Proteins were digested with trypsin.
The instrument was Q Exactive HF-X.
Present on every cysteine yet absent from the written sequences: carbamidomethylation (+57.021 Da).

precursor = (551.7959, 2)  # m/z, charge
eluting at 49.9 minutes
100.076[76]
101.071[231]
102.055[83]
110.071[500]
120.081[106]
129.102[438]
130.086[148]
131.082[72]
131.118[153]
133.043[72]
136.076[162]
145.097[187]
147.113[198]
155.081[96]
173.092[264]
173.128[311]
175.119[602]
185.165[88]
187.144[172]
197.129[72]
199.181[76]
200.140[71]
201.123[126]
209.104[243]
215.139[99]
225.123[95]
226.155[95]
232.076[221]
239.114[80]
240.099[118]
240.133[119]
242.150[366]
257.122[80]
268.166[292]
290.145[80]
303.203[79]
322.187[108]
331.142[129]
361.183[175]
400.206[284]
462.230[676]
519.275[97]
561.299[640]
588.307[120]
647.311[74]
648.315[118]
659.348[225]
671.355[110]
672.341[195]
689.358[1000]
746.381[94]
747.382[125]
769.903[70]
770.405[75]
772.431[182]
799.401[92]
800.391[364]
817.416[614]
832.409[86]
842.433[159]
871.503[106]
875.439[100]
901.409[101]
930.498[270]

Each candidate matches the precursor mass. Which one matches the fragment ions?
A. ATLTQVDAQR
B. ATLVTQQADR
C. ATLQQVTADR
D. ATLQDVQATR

The answer is C, ATLQQVTADR. Ion types: b and y; matched: 5 for A, 6 for B, 9 for C and 5 for D.

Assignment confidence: firm, 99%
What each peak is: [(689.358, "y(6)"), (462.230, "y(4)"), (561.299, "y(5)"), (817.416, "y(7)"), (175.119, "y(1)"), (242.150, "LQ internal"), (800.391, "y(7)-NH3"), (173.128, "VT-CO internal"), (268.166, "b(3)-H2O"), (400.206, "y(7)-H2O^2+"), (930.498, "y(8)"), (173.092, "b(2)"), (101.071, "Q immonium"), (145.097, "a(2)"), (361.183, "y(3)"), (187.144, "TL-CO internal"), (201.123, "VT internal"), (215.139, "TL internal"), (155.081, "b(2)-H2O"), (799.401, "y(7)-H2O"), (290.145, "y(2)"), (257.122, "QQ internal"), (197.129, "TL-H2O internal")]